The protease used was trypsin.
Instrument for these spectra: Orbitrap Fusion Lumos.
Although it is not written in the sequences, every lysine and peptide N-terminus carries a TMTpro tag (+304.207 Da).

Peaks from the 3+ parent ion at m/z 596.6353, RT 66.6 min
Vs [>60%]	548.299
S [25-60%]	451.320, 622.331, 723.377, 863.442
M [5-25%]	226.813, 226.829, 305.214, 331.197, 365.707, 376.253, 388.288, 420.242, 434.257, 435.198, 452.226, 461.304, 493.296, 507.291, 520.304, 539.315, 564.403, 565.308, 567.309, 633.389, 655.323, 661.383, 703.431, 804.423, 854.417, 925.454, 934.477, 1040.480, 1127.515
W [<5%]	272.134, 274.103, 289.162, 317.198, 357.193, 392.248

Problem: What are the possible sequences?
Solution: ENISDAMTGLYNR
P(correct): 0.99
Could also be: none

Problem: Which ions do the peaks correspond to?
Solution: 272.134: y2-NH3, 274.103: int(SDA), 289.162: y2, 305.214: tag ion, 434.257: b1, 435.198: y3-NH3, 452.226: y3, 520.304: a2, 548.299: b2, 565.308: y4, 622.331: y5, 633.389: a3, 661.383: b3, 723.377: y6, 854.417: y7, 863.442: b5, 925.454: y8, 934.477: b6, 1040.480: y9, 1127.515: y10

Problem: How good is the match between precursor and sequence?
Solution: By calculation the m/z is 596.6354, which means an error of -0.2 ppm.